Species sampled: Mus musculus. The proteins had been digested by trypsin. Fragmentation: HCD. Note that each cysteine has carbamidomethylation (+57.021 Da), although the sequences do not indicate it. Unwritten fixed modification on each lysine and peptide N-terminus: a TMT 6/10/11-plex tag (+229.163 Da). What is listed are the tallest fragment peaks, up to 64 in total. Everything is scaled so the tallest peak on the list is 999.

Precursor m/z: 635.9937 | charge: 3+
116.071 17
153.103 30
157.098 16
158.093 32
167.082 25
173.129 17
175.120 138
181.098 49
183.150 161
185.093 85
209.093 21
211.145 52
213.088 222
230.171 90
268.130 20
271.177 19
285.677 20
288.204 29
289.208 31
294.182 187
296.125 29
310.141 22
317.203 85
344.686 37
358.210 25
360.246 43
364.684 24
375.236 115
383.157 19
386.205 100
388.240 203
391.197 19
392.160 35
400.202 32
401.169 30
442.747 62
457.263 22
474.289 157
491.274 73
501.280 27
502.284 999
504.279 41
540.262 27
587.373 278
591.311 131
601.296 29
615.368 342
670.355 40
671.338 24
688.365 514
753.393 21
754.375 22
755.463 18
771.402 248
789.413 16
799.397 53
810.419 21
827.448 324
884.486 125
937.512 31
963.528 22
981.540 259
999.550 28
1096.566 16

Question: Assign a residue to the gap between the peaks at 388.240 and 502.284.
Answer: A gap of 114.044 fits asparagine (N), residue mass 114.043.

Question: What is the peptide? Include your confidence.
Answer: SANIPDPLT(+79.97)PSESIR
Reliability: almost certain
Also possible: none in contention

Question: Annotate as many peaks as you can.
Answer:
mz,ion
157.098,int. PS-CO
158.093,y1-NH3
167.082,int. PS-H2O
175.120,y1
183.150,int. IP-CO
185.093,int. PS
211.145,int. IP
213.088,int. PD
230.171,whole tag
271.177,y2-NH3
288.204,y2
289.208,a1
310.141,int. PDP
317.203,b1
344.686,y6 2+
358.210,y3-NH3
360.246,a2
375.236,y3
386.205,y7-H3PO4 2+
388.240,b2
392.160,int. PLT(+79.97)
401.169,int. PSES
442.747,y8-H3PO4 2+
474.289,a3
491.274,y9-H3PO4 2+
502.284,b3
504.279,y4
540.262,y9 2+
587.373,a4
591.311,y5
615.368,b4
670.355,y6-H2O
671.338,y6-NH3
688.365,y6
771.402,y7-H3PO4
810.419,b6-NH3
827.448,b6
884.486,y8-H3PO4
981.540,y9-H3PO4
1096.566,y10-H3PO4

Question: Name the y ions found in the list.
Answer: y1, y2, y3, y4, y5, y6 and y9.

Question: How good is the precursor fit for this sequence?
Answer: The deviation from the calculated m/z of 635.9889 is +7.6 ppm.

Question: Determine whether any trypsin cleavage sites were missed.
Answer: Missed sites: 0.

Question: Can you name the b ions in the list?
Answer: b1, b2, b3, b4 and b6.